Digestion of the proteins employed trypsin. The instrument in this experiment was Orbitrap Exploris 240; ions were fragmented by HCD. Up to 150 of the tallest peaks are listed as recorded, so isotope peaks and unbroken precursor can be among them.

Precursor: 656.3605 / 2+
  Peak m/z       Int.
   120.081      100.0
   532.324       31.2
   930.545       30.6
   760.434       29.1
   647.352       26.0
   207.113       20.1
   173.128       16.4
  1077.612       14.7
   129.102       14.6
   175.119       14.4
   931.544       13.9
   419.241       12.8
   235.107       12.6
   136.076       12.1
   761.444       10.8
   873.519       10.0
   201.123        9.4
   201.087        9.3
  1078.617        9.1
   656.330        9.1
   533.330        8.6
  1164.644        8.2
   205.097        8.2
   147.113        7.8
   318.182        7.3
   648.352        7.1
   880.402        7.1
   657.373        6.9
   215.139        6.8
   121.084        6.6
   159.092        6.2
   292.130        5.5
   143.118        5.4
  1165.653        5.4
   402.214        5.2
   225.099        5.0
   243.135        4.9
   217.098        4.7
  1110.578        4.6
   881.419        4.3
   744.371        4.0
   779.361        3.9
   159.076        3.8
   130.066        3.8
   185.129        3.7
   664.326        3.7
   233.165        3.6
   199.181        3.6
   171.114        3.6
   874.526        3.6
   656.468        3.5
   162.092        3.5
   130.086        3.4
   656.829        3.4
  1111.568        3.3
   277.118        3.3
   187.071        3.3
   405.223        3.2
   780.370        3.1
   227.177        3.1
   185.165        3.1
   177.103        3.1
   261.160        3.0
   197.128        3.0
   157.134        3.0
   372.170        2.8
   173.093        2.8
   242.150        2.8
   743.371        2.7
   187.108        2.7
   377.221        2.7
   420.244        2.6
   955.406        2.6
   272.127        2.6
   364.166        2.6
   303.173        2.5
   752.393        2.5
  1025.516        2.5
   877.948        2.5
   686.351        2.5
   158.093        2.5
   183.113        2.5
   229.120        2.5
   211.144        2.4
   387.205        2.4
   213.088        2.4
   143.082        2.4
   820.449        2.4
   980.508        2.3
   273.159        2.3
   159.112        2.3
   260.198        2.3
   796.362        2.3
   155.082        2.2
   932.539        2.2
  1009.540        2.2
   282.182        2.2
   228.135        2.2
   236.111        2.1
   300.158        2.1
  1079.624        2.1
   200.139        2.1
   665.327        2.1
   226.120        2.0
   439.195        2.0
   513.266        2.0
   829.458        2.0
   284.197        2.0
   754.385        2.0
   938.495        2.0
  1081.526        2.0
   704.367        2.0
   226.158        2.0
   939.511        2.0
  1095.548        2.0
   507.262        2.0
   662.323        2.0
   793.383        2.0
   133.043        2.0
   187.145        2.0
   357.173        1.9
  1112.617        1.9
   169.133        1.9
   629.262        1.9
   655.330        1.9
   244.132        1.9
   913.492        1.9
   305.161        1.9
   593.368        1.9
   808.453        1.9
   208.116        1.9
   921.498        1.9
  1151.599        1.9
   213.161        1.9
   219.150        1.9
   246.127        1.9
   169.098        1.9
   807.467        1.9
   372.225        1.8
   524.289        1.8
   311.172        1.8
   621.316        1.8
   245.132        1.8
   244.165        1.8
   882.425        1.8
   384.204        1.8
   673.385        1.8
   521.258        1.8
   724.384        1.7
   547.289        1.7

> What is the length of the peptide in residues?
Residue count: 11.

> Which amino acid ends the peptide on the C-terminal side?
It is arginine (R).

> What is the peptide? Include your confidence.
1. FSFGLLDLPFR (prob. 0.99)

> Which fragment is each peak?
175.119 -> y1, 419.241 -> y3, 532.324 -> y4, 647.352 -> y5, 760.434 -> y6, 873.519 -> y7, 930.545 -> y8, 1077.612 -> y9, 1164.644 -> y10, 235.107 -> b2, 439.195 -> b4, 158.093 -> y1-NH3, 305.161 -> y2-NH3, 402.214 -> y3-NH3, 217.098 -> b2-H2O, 364.166 -> b3-H2O, 207.113 -> a2, 143.118 -> internal-GL-CO, 171.114 -> internal-GL, 177.103 -> internal-FG-CO, 199.181 -> internal-LL-CO, 201.123 -> internal-LD-CO, 205.097 -> internal-FG, 211.144 -> internal-LP, 227.177 -> internal-LL, 229.120 -> internal-LD, 284.197 -> internal-GLL, 292.130 -> internal-SFG, 318.182 -> internal-FGL, 120.081 -> immonium F, 121.084 -> immonium F isotope, 208.116 -> a2 isotope, 236.111 -> b2 isotope, 420.244 -> y3 isotope, 533.330 -> y4 isotope, 648.352 -> y5 isotope, 761.444 -> y6 isotope, 874.526 -> y7 isotope, 931.544 -> y8 isotope, 932.539 -> y8 2nd isotope, 1078.617 -> y9 isotope, 1079.624 -> y9 2nd isotope, 1165.653 -> y10 isotope

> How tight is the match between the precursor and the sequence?
The theoretical m/z is 656.3584, which gives an error of +3.2 ppm.

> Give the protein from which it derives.
Structural maintenance of chromosomes flexible hinge domain-containing protein 1 (SMCHD1, A6NHR9), residues 826 to 836.

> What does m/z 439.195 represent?
The annotation at m/z 439.195 is b4, which stands for the first 4 residues (FSFG), charge 1+.